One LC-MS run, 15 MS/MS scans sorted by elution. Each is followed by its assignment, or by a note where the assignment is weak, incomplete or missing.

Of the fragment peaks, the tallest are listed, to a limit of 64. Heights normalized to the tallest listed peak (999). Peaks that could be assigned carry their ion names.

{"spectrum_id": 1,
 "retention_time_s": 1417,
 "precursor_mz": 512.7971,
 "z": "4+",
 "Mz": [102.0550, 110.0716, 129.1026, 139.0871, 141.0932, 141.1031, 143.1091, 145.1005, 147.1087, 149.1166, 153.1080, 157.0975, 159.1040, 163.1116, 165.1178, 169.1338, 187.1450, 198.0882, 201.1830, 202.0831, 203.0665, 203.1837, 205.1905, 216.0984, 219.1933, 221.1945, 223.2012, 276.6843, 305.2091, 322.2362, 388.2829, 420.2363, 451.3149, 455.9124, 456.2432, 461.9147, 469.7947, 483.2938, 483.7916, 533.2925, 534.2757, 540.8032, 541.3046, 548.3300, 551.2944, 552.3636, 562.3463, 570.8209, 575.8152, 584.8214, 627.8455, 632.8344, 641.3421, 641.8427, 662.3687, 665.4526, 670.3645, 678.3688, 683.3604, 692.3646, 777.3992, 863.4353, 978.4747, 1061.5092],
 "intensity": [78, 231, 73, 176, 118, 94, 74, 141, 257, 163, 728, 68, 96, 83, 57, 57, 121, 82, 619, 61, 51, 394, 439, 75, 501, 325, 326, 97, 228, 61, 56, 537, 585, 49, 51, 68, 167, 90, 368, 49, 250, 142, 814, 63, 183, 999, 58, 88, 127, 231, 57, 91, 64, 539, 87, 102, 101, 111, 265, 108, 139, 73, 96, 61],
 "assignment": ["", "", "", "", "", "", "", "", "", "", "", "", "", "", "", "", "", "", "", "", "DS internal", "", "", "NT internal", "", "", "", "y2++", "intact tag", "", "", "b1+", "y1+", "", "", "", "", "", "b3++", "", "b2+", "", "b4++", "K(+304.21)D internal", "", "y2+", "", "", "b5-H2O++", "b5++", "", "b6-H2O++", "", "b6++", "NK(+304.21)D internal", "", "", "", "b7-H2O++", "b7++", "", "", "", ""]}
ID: (+304.21)-N(+0.98)NK(+304.21)DSNTLTK(+304.21) (95%)

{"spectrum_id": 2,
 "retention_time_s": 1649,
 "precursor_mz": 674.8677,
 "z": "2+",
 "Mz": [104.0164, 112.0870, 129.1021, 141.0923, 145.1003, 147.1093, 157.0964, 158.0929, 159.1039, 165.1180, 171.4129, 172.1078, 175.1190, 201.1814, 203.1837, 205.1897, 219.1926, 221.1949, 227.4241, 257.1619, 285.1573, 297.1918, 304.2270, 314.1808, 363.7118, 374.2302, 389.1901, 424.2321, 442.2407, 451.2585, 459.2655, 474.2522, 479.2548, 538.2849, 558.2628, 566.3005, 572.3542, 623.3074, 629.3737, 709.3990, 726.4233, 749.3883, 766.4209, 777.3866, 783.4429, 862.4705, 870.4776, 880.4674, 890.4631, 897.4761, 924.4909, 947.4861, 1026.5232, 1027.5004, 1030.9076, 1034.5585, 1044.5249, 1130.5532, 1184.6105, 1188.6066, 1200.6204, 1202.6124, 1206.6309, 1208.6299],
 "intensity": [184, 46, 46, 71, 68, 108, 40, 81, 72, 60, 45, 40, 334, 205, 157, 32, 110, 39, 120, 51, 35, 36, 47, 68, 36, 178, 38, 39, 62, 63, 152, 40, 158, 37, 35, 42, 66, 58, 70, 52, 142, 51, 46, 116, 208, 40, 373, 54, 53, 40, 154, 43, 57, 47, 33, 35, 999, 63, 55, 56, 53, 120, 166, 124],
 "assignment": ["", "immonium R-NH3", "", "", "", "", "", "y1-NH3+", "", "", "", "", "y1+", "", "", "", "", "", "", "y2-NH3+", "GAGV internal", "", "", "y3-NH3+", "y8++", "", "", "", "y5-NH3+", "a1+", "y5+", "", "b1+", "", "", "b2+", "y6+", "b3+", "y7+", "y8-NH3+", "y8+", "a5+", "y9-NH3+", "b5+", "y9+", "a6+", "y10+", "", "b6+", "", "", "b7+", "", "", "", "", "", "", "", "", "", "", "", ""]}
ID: (+304.21)-C(+71.04)SGPGLGAGVR (90%)

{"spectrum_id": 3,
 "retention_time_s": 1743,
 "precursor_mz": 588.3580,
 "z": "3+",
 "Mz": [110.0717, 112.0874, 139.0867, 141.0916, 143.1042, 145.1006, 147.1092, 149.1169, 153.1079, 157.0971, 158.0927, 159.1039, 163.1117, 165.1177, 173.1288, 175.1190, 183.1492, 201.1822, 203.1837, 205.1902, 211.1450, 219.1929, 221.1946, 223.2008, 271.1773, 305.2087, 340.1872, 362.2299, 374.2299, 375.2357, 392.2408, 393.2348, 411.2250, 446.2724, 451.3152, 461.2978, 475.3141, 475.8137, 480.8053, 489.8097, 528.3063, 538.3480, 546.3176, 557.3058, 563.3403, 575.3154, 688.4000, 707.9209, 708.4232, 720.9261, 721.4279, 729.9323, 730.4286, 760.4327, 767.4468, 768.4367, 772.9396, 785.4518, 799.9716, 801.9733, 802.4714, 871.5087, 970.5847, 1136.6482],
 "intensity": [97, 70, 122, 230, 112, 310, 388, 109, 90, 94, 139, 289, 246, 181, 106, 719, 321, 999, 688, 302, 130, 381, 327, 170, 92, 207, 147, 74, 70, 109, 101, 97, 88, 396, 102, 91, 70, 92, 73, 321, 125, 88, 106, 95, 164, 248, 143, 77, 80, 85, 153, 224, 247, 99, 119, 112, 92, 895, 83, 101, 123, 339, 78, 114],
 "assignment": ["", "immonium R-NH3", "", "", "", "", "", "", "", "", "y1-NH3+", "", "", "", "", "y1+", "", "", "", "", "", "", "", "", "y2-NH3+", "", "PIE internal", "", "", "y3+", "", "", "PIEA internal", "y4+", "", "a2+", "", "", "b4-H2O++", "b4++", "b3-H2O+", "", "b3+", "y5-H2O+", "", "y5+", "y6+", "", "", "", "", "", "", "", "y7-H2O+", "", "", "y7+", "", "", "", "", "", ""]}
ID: (+304.21)-T(-18.01)TGK(+304.21)PIEASIR (45%) or (+304.21)-TT(-18.01)GK(+304.21)PIEASIR (45%)
Localization is not certain.

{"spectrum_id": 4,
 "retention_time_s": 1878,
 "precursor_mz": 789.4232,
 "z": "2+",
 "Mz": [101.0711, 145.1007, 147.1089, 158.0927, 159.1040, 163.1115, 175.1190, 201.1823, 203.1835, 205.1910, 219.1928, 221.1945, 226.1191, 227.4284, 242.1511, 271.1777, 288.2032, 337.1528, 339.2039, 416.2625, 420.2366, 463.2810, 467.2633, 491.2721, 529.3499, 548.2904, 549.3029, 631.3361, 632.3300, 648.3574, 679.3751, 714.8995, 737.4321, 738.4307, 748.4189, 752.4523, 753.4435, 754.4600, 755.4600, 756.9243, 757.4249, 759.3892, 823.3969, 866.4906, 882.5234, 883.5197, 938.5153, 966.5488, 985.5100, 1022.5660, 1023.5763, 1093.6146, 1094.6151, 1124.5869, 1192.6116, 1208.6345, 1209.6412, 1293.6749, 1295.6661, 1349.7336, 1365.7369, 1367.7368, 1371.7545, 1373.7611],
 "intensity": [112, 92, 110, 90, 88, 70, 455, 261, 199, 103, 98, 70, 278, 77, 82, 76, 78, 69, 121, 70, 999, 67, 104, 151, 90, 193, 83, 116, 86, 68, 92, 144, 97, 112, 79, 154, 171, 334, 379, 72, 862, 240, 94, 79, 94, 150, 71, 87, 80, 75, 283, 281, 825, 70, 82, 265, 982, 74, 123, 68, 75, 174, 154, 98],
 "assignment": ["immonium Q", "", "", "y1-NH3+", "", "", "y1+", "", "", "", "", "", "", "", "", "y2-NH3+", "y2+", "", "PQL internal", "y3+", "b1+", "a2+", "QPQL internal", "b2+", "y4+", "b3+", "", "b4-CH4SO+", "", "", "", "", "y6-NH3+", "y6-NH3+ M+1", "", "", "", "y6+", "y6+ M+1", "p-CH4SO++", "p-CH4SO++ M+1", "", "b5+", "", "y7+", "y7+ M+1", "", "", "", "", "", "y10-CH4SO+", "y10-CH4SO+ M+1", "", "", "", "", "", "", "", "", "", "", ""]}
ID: (+304.21)-DAGM(+15.99)QPQLQIR isolated at M+1 (99%)

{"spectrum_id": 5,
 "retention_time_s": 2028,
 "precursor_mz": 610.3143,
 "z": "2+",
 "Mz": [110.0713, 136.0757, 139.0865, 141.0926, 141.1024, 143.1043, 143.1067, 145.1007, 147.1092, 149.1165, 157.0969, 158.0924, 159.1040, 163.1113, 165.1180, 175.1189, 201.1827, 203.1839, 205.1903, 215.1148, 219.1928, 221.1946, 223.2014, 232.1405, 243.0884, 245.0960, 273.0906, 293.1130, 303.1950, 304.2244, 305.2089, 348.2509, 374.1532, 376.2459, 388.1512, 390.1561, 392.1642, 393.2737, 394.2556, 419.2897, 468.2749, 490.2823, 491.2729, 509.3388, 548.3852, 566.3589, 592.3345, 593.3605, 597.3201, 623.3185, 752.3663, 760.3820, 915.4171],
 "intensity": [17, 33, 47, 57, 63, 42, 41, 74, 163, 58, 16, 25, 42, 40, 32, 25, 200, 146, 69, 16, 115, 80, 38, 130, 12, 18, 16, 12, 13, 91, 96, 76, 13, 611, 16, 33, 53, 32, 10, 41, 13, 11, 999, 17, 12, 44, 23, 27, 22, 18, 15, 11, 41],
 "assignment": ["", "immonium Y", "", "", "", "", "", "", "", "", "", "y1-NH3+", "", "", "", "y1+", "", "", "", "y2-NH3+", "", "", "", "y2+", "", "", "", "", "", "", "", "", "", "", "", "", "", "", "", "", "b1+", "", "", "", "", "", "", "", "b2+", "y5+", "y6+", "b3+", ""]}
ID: (+304.21)-YEYLN(+0.98)GR (65%)

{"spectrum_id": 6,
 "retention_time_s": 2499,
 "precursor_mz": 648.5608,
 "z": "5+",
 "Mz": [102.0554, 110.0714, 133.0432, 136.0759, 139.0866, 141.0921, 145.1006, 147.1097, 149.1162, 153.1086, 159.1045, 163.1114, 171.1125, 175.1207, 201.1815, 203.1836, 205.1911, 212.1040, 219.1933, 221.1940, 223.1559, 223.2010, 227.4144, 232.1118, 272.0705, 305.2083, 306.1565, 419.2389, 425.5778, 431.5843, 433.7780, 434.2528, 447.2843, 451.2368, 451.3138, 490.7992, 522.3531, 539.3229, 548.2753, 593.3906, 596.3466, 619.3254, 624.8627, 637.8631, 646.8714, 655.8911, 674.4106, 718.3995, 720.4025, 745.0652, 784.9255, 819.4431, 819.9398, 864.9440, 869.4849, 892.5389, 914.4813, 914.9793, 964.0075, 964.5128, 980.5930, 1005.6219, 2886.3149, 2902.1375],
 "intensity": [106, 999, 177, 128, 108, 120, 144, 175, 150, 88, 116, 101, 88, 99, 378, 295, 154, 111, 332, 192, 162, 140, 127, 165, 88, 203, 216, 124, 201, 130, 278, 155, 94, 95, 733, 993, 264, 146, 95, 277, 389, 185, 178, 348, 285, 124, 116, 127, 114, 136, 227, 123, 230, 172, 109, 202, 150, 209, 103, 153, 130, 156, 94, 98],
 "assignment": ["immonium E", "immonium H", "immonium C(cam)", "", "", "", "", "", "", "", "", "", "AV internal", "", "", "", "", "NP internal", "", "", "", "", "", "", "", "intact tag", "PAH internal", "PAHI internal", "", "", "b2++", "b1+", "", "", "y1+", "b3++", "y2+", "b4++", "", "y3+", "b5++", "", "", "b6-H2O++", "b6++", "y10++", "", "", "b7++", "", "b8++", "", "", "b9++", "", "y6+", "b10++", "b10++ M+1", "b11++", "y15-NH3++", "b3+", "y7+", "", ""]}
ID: (+304.21)-EK(+304.21)NPNTFEC(+57.02)VVPAHIEAVAAK(+304.21) isolated at M+2 (99%)

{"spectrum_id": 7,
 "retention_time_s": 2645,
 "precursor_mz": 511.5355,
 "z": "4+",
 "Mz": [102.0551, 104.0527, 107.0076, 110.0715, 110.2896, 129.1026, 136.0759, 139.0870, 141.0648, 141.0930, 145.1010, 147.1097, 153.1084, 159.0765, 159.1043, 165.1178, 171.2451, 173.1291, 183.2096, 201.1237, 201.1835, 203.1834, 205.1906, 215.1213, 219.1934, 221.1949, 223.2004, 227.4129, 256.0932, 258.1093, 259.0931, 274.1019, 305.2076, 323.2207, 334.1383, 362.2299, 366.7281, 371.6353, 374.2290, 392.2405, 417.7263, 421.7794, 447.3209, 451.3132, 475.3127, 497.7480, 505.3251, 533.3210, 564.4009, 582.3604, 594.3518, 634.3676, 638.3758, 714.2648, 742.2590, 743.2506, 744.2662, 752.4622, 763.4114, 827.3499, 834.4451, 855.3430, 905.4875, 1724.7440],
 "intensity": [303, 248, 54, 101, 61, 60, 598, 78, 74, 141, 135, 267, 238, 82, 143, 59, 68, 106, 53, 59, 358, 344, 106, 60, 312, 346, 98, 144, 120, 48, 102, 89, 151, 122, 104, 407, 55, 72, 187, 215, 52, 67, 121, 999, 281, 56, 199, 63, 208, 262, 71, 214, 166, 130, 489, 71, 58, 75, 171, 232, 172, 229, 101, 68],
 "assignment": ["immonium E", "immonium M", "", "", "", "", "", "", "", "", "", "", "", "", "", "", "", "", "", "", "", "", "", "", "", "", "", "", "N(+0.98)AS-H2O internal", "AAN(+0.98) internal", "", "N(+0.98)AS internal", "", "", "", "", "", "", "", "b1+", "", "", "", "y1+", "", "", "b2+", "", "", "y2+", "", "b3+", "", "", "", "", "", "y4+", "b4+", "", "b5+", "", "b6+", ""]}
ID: (+304.21)-SLEEAAN(+0.98)ASLGLMK(+304.21) (80%) or (+304.21)-SLEEAANASLGLMK(+304.21) isolated at M+1 (10%)
The 1 Da shift has two readings: isotope or deamidation.

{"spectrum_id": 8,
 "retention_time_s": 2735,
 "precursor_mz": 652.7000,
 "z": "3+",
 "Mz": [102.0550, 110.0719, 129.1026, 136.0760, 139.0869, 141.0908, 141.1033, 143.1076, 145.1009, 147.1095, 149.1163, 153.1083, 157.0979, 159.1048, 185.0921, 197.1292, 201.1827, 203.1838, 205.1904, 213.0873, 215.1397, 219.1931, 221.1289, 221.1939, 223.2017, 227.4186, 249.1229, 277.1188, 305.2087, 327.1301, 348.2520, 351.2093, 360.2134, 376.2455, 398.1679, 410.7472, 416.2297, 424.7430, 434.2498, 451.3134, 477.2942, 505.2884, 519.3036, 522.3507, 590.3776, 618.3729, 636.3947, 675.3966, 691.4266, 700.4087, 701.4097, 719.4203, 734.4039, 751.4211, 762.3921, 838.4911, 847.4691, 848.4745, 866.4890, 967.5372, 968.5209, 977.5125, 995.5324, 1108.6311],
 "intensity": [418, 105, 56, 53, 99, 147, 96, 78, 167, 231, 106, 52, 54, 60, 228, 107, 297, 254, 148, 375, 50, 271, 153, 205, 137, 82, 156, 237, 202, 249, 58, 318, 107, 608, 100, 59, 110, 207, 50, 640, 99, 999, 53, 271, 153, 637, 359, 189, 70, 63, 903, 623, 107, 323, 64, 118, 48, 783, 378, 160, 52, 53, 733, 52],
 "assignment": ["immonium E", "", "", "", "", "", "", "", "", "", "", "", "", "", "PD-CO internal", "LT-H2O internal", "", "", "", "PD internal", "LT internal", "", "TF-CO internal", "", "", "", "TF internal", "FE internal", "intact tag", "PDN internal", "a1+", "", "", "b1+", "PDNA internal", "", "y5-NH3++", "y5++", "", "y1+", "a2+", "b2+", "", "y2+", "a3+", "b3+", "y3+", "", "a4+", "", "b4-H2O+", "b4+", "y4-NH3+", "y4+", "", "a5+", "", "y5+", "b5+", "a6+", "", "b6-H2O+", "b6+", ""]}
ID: (+304.21)-AELTFELPDNAK(+304.21) (99%)

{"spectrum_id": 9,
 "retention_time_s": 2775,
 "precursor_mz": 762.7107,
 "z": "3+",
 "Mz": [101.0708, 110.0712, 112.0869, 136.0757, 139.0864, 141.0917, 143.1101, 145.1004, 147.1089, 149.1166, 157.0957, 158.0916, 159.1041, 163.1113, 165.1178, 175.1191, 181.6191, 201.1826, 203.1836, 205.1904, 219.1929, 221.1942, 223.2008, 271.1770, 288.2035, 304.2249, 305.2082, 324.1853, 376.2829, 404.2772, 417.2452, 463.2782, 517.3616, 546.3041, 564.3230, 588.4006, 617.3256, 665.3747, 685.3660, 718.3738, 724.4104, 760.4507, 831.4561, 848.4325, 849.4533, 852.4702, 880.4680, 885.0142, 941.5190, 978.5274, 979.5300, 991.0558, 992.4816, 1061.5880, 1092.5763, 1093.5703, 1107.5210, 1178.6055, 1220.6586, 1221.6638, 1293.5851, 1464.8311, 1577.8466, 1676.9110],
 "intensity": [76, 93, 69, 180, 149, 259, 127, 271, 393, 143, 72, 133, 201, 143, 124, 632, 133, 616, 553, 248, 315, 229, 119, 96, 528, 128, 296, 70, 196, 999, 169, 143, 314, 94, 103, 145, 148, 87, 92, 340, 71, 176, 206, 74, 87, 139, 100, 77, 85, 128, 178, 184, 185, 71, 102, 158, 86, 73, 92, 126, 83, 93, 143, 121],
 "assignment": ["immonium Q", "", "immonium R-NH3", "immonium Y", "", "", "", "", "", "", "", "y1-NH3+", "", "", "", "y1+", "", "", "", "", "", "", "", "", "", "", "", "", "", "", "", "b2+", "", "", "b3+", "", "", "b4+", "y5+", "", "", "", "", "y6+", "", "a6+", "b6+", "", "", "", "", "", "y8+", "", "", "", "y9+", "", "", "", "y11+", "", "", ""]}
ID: (+304.21)-GTTTSQLDADGSYFLYSR (99%)

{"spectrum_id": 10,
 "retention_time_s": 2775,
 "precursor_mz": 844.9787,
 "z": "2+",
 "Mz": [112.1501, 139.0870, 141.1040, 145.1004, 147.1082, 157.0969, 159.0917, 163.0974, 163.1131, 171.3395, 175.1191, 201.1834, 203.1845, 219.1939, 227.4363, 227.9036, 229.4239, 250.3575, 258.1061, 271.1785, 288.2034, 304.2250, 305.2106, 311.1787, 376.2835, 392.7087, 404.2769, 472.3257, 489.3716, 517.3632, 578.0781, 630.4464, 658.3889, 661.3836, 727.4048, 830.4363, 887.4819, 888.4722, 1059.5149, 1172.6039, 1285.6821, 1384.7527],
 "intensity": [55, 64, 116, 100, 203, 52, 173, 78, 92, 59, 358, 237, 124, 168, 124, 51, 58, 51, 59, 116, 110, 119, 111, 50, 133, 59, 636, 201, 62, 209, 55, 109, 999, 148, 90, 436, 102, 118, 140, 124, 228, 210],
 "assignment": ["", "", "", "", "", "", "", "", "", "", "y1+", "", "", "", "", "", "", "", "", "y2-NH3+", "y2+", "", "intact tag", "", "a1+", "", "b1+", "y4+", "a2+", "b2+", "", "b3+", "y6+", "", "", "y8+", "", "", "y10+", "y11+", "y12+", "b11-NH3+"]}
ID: (+304.21)-VLINDGN(+0.98)GEAILR (99%)

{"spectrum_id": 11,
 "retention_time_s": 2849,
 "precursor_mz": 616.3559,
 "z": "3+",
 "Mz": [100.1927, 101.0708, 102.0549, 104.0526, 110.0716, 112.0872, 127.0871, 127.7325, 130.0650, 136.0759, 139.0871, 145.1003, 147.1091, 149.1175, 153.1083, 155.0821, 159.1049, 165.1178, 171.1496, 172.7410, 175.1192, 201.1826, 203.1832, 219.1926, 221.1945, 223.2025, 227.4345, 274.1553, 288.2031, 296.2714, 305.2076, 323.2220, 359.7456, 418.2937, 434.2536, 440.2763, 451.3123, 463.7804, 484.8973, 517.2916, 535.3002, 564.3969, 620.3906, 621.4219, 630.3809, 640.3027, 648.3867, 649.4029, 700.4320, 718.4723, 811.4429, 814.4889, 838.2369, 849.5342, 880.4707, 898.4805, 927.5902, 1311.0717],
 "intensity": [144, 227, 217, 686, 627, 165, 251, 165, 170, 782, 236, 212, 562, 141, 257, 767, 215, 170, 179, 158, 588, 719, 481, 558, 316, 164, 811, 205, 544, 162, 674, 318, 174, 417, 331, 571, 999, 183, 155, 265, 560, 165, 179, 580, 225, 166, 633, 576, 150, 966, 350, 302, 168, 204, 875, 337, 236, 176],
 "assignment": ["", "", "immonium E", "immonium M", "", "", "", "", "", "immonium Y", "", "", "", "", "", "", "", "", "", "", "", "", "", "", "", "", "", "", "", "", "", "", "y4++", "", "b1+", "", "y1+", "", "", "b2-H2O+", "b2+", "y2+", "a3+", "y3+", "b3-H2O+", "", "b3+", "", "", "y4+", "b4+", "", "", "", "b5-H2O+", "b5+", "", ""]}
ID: (+304.21)-ETLYSVMPGLK(+304.21) isolated at M+1 (99%)

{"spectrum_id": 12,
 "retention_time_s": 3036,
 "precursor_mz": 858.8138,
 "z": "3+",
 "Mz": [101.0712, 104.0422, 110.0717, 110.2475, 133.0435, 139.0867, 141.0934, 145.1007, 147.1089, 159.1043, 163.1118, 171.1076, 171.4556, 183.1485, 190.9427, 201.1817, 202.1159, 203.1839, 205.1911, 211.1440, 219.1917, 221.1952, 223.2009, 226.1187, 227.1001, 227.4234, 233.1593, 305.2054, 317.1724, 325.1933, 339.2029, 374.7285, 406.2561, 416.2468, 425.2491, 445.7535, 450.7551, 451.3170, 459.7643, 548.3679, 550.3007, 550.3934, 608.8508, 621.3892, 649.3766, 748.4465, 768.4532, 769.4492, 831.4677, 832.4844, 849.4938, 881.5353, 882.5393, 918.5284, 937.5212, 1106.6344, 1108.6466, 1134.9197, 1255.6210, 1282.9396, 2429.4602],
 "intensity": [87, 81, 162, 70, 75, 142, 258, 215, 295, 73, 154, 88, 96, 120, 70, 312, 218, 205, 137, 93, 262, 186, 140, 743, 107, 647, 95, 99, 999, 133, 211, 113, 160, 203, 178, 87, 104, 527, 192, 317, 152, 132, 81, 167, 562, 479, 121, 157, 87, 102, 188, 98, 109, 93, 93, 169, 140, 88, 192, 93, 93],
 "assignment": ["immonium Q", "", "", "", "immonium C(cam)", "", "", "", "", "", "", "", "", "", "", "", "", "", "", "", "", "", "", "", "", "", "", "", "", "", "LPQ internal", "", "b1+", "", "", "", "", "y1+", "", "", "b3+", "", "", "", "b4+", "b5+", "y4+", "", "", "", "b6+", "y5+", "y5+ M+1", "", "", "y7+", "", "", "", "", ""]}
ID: (+304.21)-TSGVVTSC(+57.02)TGVLPQLSMVK(+304.21) isolated at M+2 (99%)

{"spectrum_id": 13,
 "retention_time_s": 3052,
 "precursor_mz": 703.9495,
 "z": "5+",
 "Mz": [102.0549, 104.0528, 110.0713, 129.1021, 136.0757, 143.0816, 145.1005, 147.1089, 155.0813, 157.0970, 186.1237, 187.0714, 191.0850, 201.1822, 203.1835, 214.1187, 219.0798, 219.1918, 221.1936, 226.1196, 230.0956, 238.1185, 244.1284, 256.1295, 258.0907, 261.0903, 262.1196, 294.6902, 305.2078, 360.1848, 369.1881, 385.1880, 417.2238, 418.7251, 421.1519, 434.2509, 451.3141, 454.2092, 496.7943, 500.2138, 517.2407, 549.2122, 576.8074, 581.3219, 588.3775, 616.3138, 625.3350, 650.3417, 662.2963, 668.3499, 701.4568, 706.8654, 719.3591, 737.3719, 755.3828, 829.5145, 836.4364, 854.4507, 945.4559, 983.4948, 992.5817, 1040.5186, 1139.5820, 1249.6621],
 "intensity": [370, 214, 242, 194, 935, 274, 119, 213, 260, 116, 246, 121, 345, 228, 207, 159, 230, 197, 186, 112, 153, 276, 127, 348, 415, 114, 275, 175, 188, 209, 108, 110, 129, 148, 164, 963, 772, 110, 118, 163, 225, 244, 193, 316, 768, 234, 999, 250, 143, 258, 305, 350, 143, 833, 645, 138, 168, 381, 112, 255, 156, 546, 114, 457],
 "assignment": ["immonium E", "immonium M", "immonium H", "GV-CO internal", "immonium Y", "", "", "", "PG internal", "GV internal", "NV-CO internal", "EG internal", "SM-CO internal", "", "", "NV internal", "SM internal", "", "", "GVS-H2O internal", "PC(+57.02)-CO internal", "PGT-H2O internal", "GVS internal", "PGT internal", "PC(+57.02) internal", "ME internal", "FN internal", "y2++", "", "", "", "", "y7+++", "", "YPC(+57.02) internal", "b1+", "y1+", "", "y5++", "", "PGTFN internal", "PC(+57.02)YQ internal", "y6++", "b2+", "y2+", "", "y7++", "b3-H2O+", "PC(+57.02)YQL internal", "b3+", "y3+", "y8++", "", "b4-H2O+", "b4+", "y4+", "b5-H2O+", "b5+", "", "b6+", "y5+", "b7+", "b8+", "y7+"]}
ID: (+304.21)-EFSSVEGVSMEPGTFNVYPC(+57.02)YQLHK(+304.21) isolated at M+2 (85%) or (+304.21)-EFSSVEGVSMEPGTFN(+0.98)VYPC(+57.02)YQLHK(+304.21) isolated at M+1 (15%)
The 1 Da shift has two readings: isotope or deamidation.

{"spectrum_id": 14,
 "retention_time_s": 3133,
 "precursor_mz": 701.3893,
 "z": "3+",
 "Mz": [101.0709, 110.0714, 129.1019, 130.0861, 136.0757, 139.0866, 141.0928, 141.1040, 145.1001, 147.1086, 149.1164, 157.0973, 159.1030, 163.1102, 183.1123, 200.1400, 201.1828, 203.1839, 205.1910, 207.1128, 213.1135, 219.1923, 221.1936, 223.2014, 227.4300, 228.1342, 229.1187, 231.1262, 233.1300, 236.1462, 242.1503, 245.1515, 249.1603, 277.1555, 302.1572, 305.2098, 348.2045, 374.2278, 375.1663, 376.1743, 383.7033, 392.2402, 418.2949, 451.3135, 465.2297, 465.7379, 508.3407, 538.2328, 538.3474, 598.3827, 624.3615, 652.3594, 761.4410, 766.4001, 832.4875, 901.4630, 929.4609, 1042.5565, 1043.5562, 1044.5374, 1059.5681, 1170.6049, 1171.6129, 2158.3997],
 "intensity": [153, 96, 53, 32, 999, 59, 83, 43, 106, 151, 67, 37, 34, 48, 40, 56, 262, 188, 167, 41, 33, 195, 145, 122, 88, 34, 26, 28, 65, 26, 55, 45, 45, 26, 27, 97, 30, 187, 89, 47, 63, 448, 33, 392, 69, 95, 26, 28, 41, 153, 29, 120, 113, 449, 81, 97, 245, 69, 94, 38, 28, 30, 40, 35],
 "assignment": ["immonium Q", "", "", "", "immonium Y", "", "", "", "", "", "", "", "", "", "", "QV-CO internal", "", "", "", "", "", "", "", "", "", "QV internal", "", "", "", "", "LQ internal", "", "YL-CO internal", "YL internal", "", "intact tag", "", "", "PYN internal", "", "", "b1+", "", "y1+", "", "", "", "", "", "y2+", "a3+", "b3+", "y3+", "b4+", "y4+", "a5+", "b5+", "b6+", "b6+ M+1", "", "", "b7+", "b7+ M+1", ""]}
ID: (+304.21)-SPYNYLQVAYFK(+304.21) isolated at M+1 (99%)

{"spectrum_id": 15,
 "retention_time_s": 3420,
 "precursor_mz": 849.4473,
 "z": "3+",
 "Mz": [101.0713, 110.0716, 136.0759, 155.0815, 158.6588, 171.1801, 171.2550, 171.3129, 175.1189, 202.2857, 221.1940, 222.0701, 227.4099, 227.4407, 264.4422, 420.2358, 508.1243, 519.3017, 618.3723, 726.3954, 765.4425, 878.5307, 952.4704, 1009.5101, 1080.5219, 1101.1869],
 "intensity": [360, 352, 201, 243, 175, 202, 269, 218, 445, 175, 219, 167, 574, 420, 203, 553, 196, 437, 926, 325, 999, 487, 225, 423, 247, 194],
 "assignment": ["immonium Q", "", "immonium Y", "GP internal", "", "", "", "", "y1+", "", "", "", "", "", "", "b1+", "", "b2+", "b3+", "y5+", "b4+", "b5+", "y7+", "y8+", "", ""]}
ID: (+304.21)-DVVFLIDGSQSAGPEFQYIR isolated at M+1 (90%)

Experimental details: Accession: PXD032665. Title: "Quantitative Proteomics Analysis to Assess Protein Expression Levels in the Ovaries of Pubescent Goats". The specimen is from Capra hircus. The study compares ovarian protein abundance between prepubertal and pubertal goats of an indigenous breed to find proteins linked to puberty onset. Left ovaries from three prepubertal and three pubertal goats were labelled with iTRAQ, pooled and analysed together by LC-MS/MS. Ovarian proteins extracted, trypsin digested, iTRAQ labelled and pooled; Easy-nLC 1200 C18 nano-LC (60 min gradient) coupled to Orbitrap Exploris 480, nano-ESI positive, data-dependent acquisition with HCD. Experimental condition: strain: Anhui white goat; material: ovary; itraq mix: prepubertal and pubertal ovaries. Protein digestion was performed with trypsin.